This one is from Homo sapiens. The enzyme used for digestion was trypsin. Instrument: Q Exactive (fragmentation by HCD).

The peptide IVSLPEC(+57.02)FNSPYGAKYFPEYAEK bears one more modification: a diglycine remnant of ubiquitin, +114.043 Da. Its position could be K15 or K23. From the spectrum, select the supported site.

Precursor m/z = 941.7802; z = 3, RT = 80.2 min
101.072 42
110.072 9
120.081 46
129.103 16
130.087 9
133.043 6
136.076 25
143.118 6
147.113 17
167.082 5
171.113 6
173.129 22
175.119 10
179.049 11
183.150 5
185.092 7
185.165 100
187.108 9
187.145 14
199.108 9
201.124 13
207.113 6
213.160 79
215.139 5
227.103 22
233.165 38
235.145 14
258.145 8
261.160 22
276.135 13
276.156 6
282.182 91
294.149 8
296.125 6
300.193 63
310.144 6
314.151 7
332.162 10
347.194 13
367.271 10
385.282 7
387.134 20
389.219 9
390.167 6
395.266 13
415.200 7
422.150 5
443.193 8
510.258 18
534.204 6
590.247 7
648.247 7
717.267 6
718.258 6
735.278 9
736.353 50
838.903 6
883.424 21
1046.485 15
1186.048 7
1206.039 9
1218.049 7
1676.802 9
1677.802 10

What is seen for y4 at 510.258, y6 at 736.353 and y7 at 883.424 fits K15 and does not fit K23. K15 is the modified position, so the peptide reads IVSLPEC(+57.02)FNSPYGAK(+114.04)YFPEYAEK.

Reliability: near certain, 99%
Fragment annotation: 147.113: y1 | 276.156: y2 | 347.194: y3 | 510.258: y4 | 736.353: y6 | 883.424: y7 | 1046.485: y8 | 1676.802: y13 | 838.903: y13 2+ | 1206.039: y19 2+ | 213.160: b2 | 300.193: b3 | 129.103: y1-H2O | 130.087: y1-NH3 | 258.145: y2-H2O | 282.182: b3-H2O | 395.266: b4-H2O | 185.165: a2 | 167.082: internal-SP-H2O | 173.129: internal-SL-CO | 185.092: internal-SP | 187.108: internal-VS | 199.108: internal-PE-CO | 201.124: internal-SL | 227.103: internal-PE | 387.134: internal-PEC(+57.02) | 390.167: internal-PEY | 422.150: internal-C(+57.02)FN | 534.204: internal-PEC(+57.02)F | 590.247: internal-PEYAE | 648.247: internal-PEC(+57.02)FN | 735.278: internal-PEC(+57.02)FNS | 120.081: Imm-F | 133.043: Imm-C(cam) | 136.076: Imm-Y | 1677.802: y13 isotope